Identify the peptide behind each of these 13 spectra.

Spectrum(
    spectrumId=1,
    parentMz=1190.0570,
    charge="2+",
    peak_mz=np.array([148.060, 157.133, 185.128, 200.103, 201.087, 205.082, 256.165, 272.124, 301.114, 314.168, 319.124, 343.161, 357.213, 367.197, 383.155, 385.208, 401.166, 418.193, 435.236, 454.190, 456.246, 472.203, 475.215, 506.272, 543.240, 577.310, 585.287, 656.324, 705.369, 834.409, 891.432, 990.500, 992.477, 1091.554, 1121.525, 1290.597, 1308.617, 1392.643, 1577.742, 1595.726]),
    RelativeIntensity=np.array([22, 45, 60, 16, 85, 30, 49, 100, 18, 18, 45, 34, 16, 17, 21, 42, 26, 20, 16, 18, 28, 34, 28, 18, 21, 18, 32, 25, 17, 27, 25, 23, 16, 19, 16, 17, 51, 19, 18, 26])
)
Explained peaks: y1 = 148.060; a2 = 157.133; b2 = 185.128; AQ internal = 200.103; AE internal = 201.087; y2 = 205.082; b3 = 256.165; AEA internal = 272.124; y4-H2O = 301.114; IAE internal = 314.168; y4 = 319.124; EGVG internal = 343.161; a4 = 357.213; b4-H2O = 367.197; b4 = 385.208; AEAE internal = 401.166; y5 = 418.193; PSHI internal = 435.236; b5 = 456.246; y6 = 475.215; PSHIA internal = 506.272; PSHIAA internal = 577.310; b6 = 585.287; b7 = 656.324; y14-H2O = 1290.597; y14 = 1308.617; b14 = 1392.643; y17 = 1595.726
Ranking:
  AIAEAEAQSAEPSHIAAQEGVGGGE - 99%

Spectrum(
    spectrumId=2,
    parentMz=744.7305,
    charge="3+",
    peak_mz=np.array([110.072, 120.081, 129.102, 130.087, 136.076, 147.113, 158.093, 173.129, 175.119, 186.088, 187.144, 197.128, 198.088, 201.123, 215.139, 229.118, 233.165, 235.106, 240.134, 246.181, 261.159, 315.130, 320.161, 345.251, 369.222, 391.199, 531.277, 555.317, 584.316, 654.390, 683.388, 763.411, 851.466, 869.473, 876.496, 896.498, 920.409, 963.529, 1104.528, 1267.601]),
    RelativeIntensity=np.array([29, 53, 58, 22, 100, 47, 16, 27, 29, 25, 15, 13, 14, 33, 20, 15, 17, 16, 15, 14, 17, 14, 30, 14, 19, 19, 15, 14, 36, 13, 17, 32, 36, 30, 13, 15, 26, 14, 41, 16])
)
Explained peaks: y1-H2O = 129.102; y1-NH3 = 130.087; imm. Y = 136.076; y1 = 147.113; y3++ = 173.129; b2-H2O = 240.134; y2 = 246.181; y3 = 345.251; b5 = 555.317; b8-H2O = 851.466; b8 = 869.473
Ranking:
  KEPSIVNTVVENGEEYVVVK - 90%

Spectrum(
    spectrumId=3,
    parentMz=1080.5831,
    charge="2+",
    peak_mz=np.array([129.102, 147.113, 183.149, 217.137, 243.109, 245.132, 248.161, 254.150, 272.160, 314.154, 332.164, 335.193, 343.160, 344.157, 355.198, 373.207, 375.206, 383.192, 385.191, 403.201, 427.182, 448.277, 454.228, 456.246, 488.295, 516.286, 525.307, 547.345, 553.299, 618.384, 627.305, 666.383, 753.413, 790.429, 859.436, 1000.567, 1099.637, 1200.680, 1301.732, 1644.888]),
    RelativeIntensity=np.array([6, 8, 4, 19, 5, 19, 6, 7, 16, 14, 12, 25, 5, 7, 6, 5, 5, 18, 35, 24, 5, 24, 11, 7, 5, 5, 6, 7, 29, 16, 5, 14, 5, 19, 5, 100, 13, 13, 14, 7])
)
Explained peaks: y1-H2O = 129.102; y1 = 147.113; a2 = 217.137; NQ internal = 243.109; b2 = 245.132; y2 = 248.161; ISA-H2O internal = 254.150; ISA internal = 272.160; b3-H2O = 314.154; b3 = 332.164; y3 = 335.193; GDAV internal = 343.160; TNQ internal = 344.157; SAIT internal = 373.207; a4 = 375.206; PIGD internal = 383.192; b4-H2O = 385.191; b4 = 403.201; y4 = 448.277; PIGDA internal = 454.228; b5 = 516.286; y5 = 547.345; PIGDAV internal = 553.299; y6 = 618.384; y8 = 790.429; b8 = 859.436; y10 = 1000.567; y11 = 1099.637; y12 = 1200.680; y13 = 1301.732; y16 = 1644.888
Ranking:
  MISAITNQTTVPIGDAVISTK - 99%

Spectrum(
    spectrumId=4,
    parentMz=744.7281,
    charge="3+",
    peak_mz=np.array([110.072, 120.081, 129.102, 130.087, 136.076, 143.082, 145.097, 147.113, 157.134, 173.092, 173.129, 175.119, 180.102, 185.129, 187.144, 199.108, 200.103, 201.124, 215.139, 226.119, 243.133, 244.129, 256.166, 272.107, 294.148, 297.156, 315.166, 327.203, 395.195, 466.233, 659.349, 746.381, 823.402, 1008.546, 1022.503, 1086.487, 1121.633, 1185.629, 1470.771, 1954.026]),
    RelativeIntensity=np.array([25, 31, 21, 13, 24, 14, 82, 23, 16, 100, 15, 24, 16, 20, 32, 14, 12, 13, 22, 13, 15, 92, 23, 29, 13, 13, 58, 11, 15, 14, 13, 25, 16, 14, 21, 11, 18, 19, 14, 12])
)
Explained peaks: imm. H = 110.072; y1-H2O = 129.102; y1-NH3 = 130.087; imm. Y = 136.076; AA internal = 143.082; a2 = 145.097; y1 = 147.113; AI-CO internal = 157.134; b2 = 173.092; AI internal = 185.129; AQ internal = 200.103; LE-CO internal = 215.139; b3-H2O = 226.119; LE internal = 243.133; b3 = 244.129; AAI internal = 256.166; y2 = 294.148; b4-H2O = 297.156; b4 = 315.166; AAAI internal = 327.203; y3 = 395.195; y4 = 466.233; y9-CH4SO = 1008.546; y10-CH4SO = 1121.633; y10 = 1185.629
Ranking:
  TAAAIAAQSYVLEHNLLATM(ox)K - 90%

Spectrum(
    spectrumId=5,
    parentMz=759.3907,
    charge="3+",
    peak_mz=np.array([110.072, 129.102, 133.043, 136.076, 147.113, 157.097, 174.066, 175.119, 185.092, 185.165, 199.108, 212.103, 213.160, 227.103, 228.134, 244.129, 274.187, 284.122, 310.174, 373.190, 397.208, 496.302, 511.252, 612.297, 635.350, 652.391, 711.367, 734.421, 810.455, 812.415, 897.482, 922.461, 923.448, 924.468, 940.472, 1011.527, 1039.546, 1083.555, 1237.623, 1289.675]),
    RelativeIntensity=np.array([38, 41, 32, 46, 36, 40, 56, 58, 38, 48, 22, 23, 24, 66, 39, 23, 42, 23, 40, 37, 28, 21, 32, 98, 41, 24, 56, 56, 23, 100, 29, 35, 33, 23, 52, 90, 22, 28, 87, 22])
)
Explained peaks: imm. H = 110.072; y1-H2O = 129.102; imm. Y = 136.076; y1 = 147.113; a2 = 157.097; b2 = 185.092; VL-CO internal = 185.165; y3++ = 199.108; GGP internal = 212.103; VL internal = 213.160; PE internal = 227.103; VQ internal = 228.134; GPE internal = 284.122; y2 = 310.174; y3 = 397.208; y4 = 511.252; y5 = 612.297; b6 = 635.350; y6 = 711.367; b7 = 734.421; y7 = 812.415; b8 = 897.482; y8-H2O = 922.461; y8-NH3 = 923.448; y8 = 940.472; b10 = 1011.527; y9 = 1039.546; b12 = 1237.623
Ranking:
  SPTVLHVYGGPEVQTVTNSYK - 99%

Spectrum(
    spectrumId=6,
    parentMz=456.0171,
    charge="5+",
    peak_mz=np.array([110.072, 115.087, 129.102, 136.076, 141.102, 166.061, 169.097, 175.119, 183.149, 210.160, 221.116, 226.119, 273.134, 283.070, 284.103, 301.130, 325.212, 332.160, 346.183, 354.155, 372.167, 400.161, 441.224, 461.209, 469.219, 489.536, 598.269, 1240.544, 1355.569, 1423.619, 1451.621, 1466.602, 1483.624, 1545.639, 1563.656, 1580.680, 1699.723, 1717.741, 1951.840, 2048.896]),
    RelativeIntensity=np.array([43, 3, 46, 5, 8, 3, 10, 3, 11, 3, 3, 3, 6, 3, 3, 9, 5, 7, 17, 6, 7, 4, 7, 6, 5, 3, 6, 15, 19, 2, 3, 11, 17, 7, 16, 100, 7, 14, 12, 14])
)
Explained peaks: imm. H = 110.072; imm. Y = 136.076; PA-CO internal = 141.102; PA internal = 169.097; y1 = 175.119; b2-H2O = 210.160; PQ internal = 226.119; YH-CO internal = 273.134; YH internal = 301.130; PAY internal = 332.160; y3 = 346.183; AYH internal = 372.167; y4 = 461.209; PAYH internal = 469.219; y5 = 598.269; y10 = 1240.544; y11 = 1355.569; y12-NH3 = 1466.602; y12 = 1483.624; y13-NH3 = 1563.656; y13 = 1580.680; y14-H2O = 1699.723; y14 = 1717.741; y16 = 1951.840; y17 = 2048.896
Ranking:
  KVPAYHPQDNNREEHDNGR - 99%

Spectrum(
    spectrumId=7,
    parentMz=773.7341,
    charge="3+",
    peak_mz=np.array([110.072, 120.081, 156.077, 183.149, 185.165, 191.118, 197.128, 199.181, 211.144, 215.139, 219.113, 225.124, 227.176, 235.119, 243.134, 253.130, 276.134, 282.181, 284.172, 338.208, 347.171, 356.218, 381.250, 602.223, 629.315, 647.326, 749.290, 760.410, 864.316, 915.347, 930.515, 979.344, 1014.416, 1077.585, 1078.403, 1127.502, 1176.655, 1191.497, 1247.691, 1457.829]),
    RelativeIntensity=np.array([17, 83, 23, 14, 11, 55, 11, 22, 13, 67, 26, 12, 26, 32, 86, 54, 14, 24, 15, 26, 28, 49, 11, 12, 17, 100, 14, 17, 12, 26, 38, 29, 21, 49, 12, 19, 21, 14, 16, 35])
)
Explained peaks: imm. H = 110.072; imm. F = 120.081; PL-CO internal = 183.149; a2 = 191.118; LL-CO internal = 199.181; PL internal = 211.144; b2 = 219.113; LL internal = 227.176; PH internal = 235.119; FQ internal = 276.134; APL internal = 282.181; y2 = 284.172; b3 = 347.171; PLAV internal = 381.250; y5-H2O = 629.315; y5 = 647.326; y6 = 760.410; y8 = 930.515; y9 = 1077.585; y10 = 1176.655; y11 = 1247.691; y13 = 1457.829
Ranking:
  AFQASNGDAPLAVFGLLPHEHK - 90%

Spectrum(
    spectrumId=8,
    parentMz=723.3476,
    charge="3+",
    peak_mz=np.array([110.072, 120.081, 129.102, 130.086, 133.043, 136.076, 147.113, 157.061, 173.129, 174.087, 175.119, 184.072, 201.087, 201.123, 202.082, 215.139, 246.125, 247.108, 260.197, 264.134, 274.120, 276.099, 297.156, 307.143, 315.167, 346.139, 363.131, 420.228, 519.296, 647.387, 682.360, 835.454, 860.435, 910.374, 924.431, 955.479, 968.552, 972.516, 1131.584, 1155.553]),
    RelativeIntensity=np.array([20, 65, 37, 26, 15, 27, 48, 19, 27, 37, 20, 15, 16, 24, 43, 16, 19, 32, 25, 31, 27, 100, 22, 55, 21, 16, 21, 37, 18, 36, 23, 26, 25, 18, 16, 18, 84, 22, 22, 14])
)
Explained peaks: imm. H = 110.072; imm. F = 120.081; y1-H2O = 129.102; y1-NH3 = 130.086; y1 = 147.113; a2 = 174.087; b2-H2O = 184.072; b2 = 202.082; y2 = 260.197; b3-H2O = 297.156; b3 = 315.167; y8 = 835.454; y9-NH3 = 955.479; y9 = 972.516
Ranking:
  NSIENFTENFHSSNSSIIK - 90%

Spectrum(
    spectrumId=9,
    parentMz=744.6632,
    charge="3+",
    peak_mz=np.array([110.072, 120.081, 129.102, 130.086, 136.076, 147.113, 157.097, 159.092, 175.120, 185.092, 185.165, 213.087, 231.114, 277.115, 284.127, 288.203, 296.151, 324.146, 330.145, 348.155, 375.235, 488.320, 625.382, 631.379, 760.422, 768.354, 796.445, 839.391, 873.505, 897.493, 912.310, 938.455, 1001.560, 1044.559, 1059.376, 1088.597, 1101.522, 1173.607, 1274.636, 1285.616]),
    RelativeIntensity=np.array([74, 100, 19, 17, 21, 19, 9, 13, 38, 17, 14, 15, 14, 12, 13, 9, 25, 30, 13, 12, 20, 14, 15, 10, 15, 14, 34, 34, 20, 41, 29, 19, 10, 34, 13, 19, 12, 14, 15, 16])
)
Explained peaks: imm. H = 110.072; imm. F = 120.081; imm. W = 159.092; y1 = 175.120; a2 = 296.151; b2 = 324.146; y3 = 375.235; y4 = 488.320; y5 = 625.382; y7 = 796.445; y8 = 897.493; b7 = 912.310; y9 = 1044.559; b8 = 1059.376; y10 = 1173.607
Ranking:
  HWDQDDDFEFTGNHLTVR - 99%

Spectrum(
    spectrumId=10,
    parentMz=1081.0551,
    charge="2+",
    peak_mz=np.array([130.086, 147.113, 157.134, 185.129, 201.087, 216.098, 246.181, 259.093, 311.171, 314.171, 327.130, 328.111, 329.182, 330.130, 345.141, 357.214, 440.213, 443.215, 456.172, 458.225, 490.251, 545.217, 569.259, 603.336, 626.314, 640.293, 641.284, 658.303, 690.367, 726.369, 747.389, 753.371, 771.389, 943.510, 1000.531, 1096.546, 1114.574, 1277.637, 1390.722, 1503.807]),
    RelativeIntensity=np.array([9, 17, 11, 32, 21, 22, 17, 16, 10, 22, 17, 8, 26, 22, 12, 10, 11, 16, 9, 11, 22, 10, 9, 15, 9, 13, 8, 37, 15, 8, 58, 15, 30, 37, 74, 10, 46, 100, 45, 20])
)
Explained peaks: y1-NH3 = 130.086; y1 = 147.113; a2 = 157.134; b2 = 185.129; AE internal = 201.087; SQ internal = 216.098; y2 = 246.181; EE internal = 259.093; GPVG internal = 311.171; b3 = 314.171; ESQ-H2O internal = 327.130; SQL internal = 329.182; AEE internal = 330.130; ESQ internal = 345.141; y3-H2O = 357.214; b4 = 443.215; ESQL internal = 458.225; y4 = 490.251; y5 = 603.336; b6-H2O = 640.293; b6-NH3 = 641.284; b6 = 658.303; y6 = 690.367; y7 = 747.389; b7-H2O = 753.371; b7 = 771.389; y9 = 943.510; y10 = 1000.531; y11 = 1114.574; y12 = 1277.637; y13 = 1390.722; y14 = 1503.807
Ranking:
  IAEESQLIYNGPVGSLDEVK - 99%

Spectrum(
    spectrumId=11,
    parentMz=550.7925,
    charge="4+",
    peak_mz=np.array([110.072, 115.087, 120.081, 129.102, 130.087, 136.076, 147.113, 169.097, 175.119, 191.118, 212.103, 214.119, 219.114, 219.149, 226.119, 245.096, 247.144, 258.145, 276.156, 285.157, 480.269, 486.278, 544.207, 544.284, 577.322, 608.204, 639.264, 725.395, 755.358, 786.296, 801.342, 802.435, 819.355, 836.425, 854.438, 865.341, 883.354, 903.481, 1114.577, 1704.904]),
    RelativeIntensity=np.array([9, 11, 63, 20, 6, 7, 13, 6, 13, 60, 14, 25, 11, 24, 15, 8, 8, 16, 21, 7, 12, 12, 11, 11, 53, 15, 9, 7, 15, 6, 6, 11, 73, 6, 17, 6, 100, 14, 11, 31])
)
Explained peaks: imm. H = 110.072; y1 = 175.119; b2 = 214.119; PGA internal = 226.119; b3 = 285.157; y4 = 480.269; y5 = 577.322; y7 = 802.435; y16 = 1704.904
Ranking:
  VNAPNPQQRPGAPAPQPPAHR - 90%

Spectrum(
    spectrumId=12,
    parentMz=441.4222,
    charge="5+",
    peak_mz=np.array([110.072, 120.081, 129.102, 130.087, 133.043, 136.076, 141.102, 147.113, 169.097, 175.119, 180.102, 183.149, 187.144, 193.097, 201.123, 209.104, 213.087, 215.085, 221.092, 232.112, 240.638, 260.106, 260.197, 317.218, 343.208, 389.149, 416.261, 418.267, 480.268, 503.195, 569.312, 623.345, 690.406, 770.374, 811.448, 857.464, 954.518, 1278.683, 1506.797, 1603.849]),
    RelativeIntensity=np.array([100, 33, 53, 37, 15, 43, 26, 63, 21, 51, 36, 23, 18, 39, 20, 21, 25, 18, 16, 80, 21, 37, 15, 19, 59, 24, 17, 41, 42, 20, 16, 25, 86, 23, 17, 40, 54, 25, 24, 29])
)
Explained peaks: imm. H = 110.072; a1 = 133.043; PA-CO internal = 141.102; PA internal = 169.097; y1 = 175.119; LS internal = 201.123; PD internal = 213.087; a2 = 232.112; y4++ = 240.638; b2 = 260.106; y3 = 343.208; b3 = 389.149; y4 = 480.268; b4 = 503.195; y6 = 690.406; y11 = 1278.683; y13 = 1506.797; y14 = 1603.849
Ranking:
  C(cam)VENPPDLSHLNHPIHPAR - 99%

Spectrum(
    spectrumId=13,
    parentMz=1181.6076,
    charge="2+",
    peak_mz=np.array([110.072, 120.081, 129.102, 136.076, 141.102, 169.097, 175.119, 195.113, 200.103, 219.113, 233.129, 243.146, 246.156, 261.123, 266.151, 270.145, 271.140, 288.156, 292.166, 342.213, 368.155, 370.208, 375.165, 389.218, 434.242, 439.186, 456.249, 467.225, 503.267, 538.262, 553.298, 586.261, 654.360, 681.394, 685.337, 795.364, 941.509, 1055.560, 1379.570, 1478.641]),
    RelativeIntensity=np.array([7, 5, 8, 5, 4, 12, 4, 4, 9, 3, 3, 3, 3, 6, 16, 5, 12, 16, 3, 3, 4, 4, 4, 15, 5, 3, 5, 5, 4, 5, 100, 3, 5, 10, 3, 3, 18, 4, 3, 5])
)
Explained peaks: imm. F = 120.081; imm. Y = 136.076; PA-CO internal = 141.102; PA internal = 169.097; PP internal = 195.113; b3 = 200.103; AF internal = 219.113; PY-CO internal = 233.129; a4 = 243.146; PY internal = 261.123; PPA internal = 266.151; y3-H2O = 270.145; b4 = 271.140; y3 = 288.156; YK internal = 292.166; a5 = 342.213; b5 = 370.208; NPY internal = 375.165; PYK internal = 389.218; PPAPA internal = 434.242; y5 = 456.249; b6-NH3 = 467.225; b7-NH3 = 538.262; y6 = 553.298; PYKPPA internal = 654.360; y7 = 681.394; b8-NH3 = 685.337; y9 = 941.509; y10 = 1055.560
Ranking:
  GAAAVNAFSEYLLNPYKPPAPAT - 90%

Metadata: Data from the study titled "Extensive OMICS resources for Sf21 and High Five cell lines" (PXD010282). Species in the dataset: Spodoptera frugiperda and Trichoplusia ni. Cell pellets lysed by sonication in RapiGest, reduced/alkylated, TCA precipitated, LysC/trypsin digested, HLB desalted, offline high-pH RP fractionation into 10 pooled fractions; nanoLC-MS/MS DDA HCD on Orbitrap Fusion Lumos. Digestion protease: trypsin. The peak lists were processed by MaxQuant, which moves fragments of known charge to their 1+ m/z.